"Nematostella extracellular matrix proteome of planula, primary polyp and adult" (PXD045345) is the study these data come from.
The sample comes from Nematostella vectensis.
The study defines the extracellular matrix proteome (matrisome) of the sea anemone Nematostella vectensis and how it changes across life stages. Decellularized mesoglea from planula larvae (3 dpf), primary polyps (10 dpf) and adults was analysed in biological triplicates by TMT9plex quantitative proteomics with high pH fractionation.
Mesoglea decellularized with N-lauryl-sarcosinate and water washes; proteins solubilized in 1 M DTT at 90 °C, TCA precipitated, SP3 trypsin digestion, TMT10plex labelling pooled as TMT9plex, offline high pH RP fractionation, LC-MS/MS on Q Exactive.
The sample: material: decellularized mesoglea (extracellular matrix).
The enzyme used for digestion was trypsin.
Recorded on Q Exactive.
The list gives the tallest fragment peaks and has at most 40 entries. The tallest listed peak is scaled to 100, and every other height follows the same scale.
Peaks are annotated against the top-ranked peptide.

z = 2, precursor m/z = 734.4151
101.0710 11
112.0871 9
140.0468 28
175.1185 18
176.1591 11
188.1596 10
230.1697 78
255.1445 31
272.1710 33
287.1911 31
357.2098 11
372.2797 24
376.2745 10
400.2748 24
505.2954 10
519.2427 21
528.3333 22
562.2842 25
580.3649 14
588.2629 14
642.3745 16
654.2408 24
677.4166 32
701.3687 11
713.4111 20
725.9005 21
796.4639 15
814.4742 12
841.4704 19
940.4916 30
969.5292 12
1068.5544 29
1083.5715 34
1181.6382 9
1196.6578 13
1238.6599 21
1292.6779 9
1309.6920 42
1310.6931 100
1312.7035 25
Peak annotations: 175.1185 (y1+), 272.1710 (y2+), 940.4916 (y9+), 1068.5544 (y10+), 1181.6382 (y11+), 287.1911 (b1+), 400.2748 (b2+), 528.3333 (b3+), 642.3745 (b5+), 713.4111 (b6+), 841.4704 (b7+), 969.5292 (b8+), 1083.5715 (b9+), 1196.6578 (b10+), 255.1445 (y2-NH3+), 372.2797 (a2+), 725.9005 (precursor-NH3++), 101.0710 (imm(Q)), 112.0871 (imm(R-NH3)), 230.1697 (cleaved tag)
Peptide call: [+229.1629]-GIQGGAQQNIPR, confident
Mods: a TMT 6/10/11-plex tag on the N-terminus; Calculated monoisotopic mass: 1466.8157 Da; Bond coverage: 10 of 11; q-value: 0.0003; From protein: UAP56-interacting factor (NEMVEDRAFT_v1g247672, A7SVP5); Protein's organism: Nematostella vectensis; Measured neutral mass: 1466.816 Da; Stretches of unproven order: none